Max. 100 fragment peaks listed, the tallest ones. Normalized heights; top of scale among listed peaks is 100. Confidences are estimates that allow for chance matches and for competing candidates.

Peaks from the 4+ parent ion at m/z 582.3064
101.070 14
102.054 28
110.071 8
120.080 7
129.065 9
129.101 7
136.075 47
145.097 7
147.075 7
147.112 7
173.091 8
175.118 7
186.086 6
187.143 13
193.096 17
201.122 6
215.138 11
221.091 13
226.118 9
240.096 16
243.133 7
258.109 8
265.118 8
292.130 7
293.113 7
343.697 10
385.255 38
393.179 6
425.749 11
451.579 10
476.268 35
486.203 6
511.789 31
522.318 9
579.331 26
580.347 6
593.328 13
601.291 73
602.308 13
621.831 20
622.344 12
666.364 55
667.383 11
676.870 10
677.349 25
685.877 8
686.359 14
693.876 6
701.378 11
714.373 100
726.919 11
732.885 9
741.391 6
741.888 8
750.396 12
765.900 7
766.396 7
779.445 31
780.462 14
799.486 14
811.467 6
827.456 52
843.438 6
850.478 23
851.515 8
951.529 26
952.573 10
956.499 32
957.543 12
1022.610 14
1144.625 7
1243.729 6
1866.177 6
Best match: LRSEDLLEQGYATALSGHPLR
Estimated confidence: secure, 99%
Molecular formula: C101H164N30O33; Precursor mass error: -4.8 ppm; Backbone bonds with an ion: 15 of 20; From protein: Stabilin-1 (STAB1, Q9NY15); Location: 1653-1673; Taxon: Homo sapiens; Precursor neutral mass: 2325.196 Da
Peak identities: 175.118 (y1) | 385.255 (y3) | 522.318 (y4) | 579.331 (y5) | 666.364 (y6) | 779.445 (y7) | 850.478 (y8) | 425.749 (y8(2+)) | 951.529 (y9) | 476.268 (y9(2+)) | 511.789 (y10(2+)) | 593.328 (y11(2+)) | 621.831 (y12(2+)) | 601.291 (b5) | 714.373 (b6) | 827.456 (b7) | 956.499 (b8) | 677.349 (y13-17(2+)) | 145.097 (int AT-28) | 173.091 (int AT) | 186.086 (int QG) | 193.096 (int GY-28) | 201.122 (int LS) | 215.138 (int LE-28) | 221.091 (int GY) | 240.096 (int EQ-18) | 243.133 (int LE) | 258.109 (int EQ) | 292.130 (int GYA) | 101.070 (Imm-Q) | 102.054 (Imm-E) | 110.071 (Imm-H) | 136.075 (Imm-Y)

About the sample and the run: Taxon: Homo sapiens. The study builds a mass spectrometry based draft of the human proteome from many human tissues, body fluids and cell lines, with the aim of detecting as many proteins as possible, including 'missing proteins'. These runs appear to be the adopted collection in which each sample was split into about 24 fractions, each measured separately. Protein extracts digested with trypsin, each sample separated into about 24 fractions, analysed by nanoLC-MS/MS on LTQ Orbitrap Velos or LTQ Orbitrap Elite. The protein sample was treated with trypsin for digestion. MS/MS fragmentation: HCD.